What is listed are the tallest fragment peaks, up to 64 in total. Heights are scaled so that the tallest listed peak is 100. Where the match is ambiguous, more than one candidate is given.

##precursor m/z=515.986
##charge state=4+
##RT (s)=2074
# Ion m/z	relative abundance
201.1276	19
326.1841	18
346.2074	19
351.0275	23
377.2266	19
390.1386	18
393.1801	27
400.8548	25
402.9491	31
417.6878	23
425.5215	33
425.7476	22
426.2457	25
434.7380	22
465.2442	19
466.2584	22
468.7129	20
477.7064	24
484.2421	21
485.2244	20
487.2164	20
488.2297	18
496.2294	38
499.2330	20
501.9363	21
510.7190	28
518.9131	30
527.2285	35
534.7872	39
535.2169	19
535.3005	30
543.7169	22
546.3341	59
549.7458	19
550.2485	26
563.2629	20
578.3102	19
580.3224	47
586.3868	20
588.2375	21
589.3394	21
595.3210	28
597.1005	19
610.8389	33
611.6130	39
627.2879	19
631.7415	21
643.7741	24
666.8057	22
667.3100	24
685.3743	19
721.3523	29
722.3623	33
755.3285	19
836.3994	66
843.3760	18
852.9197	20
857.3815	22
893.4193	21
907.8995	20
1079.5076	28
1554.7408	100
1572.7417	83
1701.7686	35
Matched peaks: 535.3005 y4; 721.3523 y6; 836.3994 y7; 722.3623 y12(2+); 1572.7417 y13; 1701.7686 y14; 611.6130 y15(3+); 1554.7408 y13-H2O; 907.8995 y15-H2O(2+)
Candidate: EVMEELDKNHDGEVNFR 0.90
Modifications: none | Matched intensity: 25% | Residues whose order the peaks leave open: E1-V2, L6-H10, G12-E13, V14-R17

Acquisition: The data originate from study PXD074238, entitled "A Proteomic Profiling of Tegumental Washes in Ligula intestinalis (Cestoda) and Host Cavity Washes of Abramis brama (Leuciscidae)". The study characterises the host–parasite interface between Ligula intestinalis plerocercoids and their fish host, the common bream. Proteomes of tegumental washes from the parasite surface and of body cavity washes from infected and uninfected bream were compared, with each sample run in duplicate. Recorded for this sample: extract: PBS wash with protease inhibitors. Proteolytic enzyme: trypsin. Measurements were performed with timsTOF Pro as the instrument.